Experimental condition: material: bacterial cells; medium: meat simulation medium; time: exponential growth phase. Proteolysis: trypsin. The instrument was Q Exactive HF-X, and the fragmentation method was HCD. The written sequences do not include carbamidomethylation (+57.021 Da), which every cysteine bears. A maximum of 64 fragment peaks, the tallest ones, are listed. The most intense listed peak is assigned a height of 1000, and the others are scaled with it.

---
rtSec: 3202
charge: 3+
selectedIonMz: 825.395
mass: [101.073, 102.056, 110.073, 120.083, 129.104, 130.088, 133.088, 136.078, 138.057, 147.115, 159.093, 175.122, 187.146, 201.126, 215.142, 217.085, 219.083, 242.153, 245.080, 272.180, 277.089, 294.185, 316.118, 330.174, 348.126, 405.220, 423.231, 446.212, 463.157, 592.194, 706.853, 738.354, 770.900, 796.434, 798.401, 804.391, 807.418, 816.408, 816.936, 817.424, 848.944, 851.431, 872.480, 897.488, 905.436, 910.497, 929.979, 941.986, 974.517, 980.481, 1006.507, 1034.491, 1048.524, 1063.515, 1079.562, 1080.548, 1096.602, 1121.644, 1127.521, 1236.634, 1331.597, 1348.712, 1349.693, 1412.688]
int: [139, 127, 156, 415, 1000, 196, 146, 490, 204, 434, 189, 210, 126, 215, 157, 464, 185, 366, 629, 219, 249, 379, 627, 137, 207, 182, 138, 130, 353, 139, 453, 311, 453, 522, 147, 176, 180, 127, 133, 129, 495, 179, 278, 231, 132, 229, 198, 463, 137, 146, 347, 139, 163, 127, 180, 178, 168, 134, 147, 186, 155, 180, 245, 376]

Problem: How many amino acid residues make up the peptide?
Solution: Residues: 21.

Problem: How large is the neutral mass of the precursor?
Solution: Result 2473.163 Da; calc: (m/z − 1.00728) × 3.

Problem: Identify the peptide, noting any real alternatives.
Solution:
1. DEAM(+15.99)EWGVKPGDM(+15.99)VTPYIEFK - 0.99

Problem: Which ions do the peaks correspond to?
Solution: 102.056 imm E, 120.083 imm F, 129.104 y(1)-H2O, 130.088 y(1)-NH3, 136.078 imm Y, 147.115 y(1), 159.093 imm W, 201.126 internal-VT, 217.085 a(2), 219.083 internal-AM(+15.99), 245.080 b(2), 277.089 internal-M(+15.99)E, 294.185 y(2), 316.118 b(3), 348.126 internal-EAM(+15.99), 405.220 y(3)-H2O, 423.231 y(3), 463.157 b(4), 592.194 b(5), 706.853 y(12)^2, 770.900 y(13)^2, 796.434 y(6), 848.944 y(15)^2, 897.488 y(7), 941.986 y(16)^2, 1006.507 y(17)^2, 1412.688 y(12)

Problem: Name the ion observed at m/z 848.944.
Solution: m/z 848.944, ion y(15)^2, the last 15 residues (GVKPGDMVTPYIEFK), charge 2+.

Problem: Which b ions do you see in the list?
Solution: b2, b3, b4 and b5.